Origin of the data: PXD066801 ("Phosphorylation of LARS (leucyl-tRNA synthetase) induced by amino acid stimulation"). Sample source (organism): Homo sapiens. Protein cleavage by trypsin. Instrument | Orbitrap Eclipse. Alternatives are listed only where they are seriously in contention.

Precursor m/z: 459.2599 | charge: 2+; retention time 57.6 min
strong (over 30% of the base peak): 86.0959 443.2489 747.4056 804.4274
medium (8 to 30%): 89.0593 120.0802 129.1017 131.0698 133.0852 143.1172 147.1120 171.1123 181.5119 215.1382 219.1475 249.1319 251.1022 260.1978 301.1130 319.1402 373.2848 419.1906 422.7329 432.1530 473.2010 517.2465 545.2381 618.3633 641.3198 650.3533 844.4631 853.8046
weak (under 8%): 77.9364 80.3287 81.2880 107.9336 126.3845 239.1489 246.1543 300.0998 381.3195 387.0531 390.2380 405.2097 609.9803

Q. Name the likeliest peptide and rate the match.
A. LGENMILK [secure, 99%]

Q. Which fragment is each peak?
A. imm(L/I) (86.0959) | y1-18 (129.1017) | a2 (143.1172) | y1 (147.1120) | b2 (171.1123) | y2 (260.1978) | int GEN (301.1130) | y3 (373.2848) | int GENM (432.1530) | a5 (517.2465) | b5 (545.2381) | y5 (618.3633) | y6 (747.4056) | y7 (804.4274)

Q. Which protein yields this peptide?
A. Elongation factor Ts, mitochondrial (TSFM, P43897), residues 193 to 200.

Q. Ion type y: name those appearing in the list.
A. y1, y2, y3, y5, y6 and y7.

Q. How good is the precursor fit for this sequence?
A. Since the calculated m/z is 459.2599, the error works out to +0.1 ppm.

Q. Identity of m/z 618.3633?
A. Identity of m/z 618.3633: y5 - the last 5 residues (NMILK), charge 1+.